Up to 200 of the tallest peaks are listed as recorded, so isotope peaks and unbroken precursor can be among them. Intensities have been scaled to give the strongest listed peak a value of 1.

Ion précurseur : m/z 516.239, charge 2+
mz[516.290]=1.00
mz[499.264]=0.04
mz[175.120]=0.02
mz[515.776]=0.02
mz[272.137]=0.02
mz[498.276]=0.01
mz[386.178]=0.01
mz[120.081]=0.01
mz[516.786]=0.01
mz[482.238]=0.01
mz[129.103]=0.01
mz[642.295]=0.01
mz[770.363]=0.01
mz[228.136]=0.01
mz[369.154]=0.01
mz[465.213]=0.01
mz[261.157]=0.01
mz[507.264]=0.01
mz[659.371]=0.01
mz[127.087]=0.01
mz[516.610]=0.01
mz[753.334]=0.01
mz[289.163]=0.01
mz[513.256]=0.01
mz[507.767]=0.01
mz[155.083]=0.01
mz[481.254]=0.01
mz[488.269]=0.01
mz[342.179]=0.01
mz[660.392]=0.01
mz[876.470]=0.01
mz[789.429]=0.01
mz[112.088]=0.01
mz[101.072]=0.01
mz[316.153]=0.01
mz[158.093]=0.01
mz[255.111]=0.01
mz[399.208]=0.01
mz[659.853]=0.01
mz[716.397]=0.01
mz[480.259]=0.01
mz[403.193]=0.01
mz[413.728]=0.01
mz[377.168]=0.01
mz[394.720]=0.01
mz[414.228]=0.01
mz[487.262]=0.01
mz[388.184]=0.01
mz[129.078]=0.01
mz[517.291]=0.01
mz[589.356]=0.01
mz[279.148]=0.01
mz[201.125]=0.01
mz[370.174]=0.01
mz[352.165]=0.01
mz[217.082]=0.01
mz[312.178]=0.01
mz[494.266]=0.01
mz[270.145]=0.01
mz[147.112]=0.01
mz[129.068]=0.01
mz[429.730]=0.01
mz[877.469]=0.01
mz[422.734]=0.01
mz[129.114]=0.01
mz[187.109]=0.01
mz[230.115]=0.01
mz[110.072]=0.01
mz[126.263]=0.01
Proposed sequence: GGFQENSHR (prob. 99%)
Modifications: none | Chemical formula: C42H62N16O15 | Calculated monoisotopic mass: 1030.4581 Da | Cleavages seen: 6 of 8 | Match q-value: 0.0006 | Source protein: LarA-like N-terminal domain-containing protein (DEACI_0069, A0A8S0XB46) | Order not fixed by the main ion series: G1-F3
Assignments:
imm. Q	101.072
imm. H	110.072
imm. R-NH3	112.088
imm. F	120.081
imm. R	129.114
y1-NH3	158.093
y1	175.120
y2	312.178
y6-NH3²⁺	377.168
y3	399.208
y4	513.256
y5	642.295
y6-NH3	753.334
y6	770.363

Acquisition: The sample material stems from Acididesulfobacillus acetoxydans. Sample details: strain: DSM 29876; material: cells; medium: anoxic basal medium with glycerol and yeast extract; time: mid-exponential phase; treatment: nitrate as electron acceptor (20 mM nitrate). Protein cleavage by trypsin. Acquired on Orbitrap Exploris 480 with HCD.